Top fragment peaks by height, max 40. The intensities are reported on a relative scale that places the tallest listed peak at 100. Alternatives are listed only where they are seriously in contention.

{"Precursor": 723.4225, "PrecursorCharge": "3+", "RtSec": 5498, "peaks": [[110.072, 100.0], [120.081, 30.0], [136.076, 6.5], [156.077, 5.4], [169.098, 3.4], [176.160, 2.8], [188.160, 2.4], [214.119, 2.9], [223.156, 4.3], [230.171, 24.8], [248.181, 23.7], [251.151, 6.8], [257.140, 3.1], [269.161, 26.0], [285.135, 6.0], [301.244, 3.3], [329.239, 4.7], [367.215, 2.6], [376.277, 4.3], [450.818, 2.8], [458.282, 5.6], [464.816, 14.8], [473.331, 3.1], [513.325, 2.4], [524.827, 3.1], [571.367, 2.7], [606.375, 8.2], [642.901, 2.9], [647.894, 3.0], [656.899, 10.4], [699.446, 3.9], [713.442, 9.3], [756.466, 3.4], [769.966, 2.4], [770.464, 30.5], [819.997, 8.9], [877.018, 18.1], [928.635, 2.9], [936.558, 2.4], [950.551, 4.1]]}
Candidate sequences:
1. [+229.1629]-VELK[+229.1629]PGETLNVNFHL [99%]
PTMs: a TMT 6/10/11-plex tag on the N-terminus and a TMT 6/10/11-plex tag on K4; Calculated monoisotopic mass: 2167.2407 Da; Intensity explained: 79%; Cleavages seen: 11 of 14; Organism: Bos taurus; Precursor neutral mass: 2167.246 Da; Specificity: one end was not made by the enzyme; Residues the ladder does not order: P5-E7, H14-L15
Identified fragments:
y2	269.16
b1	329.24
b2	458.28
b3	571.37
b4^2+	464.82
b7^2+	606.38
b8^2+	656.90
b9^2+	713.44
b10^2+	770.46
b11^2+	820.00
b12^2+	877.02
b13^2+	950.55
y2-18	251.15
b8-18^2+	647.89
a1	301.24
int(NV)	214.12
int(FH-28)	257.14
int(FH)	285.14
immonium H	110.07
immonium F	120.08
intact tag	230.17

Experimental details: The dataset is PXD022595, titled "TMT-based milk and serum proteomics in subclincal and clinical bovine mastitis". organism=Bos taurus. Sample conditions: material: serum. Cleavage enzyme: trypsin. Measured on Q Exactive.